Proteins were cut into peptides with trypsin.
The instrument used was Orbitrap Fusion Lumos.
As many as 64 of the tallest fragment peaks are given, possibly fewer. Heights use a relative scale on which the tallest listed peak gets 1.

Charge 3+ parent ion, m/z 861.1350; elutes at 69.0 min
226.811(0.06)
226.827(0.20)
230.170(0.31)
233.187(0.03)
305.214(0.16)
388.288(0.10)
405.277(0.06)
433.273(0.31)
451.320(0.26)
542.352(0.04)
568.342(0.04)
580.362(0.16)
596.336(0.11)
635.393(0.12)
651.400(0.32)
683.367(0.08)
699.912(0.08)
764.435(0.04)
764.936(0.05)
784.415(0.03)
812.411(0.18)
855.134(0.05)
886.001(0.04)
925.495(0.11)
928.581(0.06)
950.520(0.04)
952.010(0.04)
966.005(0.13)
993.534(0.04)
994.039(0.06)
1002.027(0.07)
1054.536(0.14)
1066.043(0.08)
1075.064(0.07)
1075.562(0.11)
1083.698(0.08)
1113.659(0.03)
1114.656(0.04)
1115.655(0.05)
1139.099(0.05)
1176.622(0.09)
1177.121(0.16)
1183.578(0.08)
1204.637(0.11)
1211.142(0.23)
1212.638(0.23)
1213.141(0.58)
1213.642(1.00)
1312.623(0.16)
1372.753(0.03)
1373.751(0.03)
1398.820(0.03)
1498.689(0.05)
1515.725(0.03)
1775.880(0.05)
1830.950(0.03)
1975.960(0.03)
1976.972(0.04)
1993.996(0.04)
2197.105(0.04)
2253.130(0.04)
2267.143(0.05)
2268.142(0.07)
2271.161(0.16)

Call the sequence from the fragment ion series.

In neutral form, the 3+ precursor at m/z 861.1350 has a mass of 2580.383 Da.

Reading from the C-terminal end, the y series starts at water plus a proton (19.018):
y1 451.320: +432.302 = K(+304.21)
y2 580.362: +129.042 = E
y3 651.400: +71.038 = A
y4 1083.698: +432.298 = K(+304.21)
y6 1398.820: +315.122 = a gap (could be E + W, in either order)
Gap between the last y ion and the whole peptide (MH+): 1182.57 = residues not identified by this step

b series from the N-terminal end, starting value H+ (1.007):
b1 433.273: +432.266 = Q with the terminal +304.21
b2 596.336: +163.063 = Y
b3 683.367: +87.031 = S
b4 812.411: +129.044 = E
b5 925.495: +113.084 = L/I
b6 1054.536: +129.041 = E
b7 1183.578: +129.042 = E
b8 1312.623: +129.045 = E
b9 1498.689: +186.066 = W

The peptide (+304.21)-QYSELEEEWK(+304.21)AEK(+304.21) is the match, with a theoretical mass of 2580.389 Da. The ladders do not distinguish L from I.

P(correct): 99%
Annotated peaks: 305.21 -> intact tag, 405.28 -> a1, 433.27 -> b1, 451.32 -> y1, 542.35 -> y4(2+), 568.34 -> a2, 580.36 -> y2, 596.34 -> b2, 635.39 -> y5(2+), 651.40 -> y3, 683.37 -> b3, 699.91 -> y6(2+), 764.44 -> y7(2+), 764.94 -> y7(2+) iso1, 784.42 -> a4, 812.41 -> b4, 855.13 -> precursor-H2O(3+), 925.50 -> b5, 966.01 -> b10(2+), 993.53 -> y11(2+), 994.04 -> y11(2+) iso1, 1054.54 -> b6, 1066.04 -> b12(2+), 1075.06 -> y12(2+), 1075.56 -> y12(2+) iso1, 1083.70 -> y4, 1183.58 -> b7, 1312.62 -> b8, 1398.82 -> y6, 1498.69 -> b9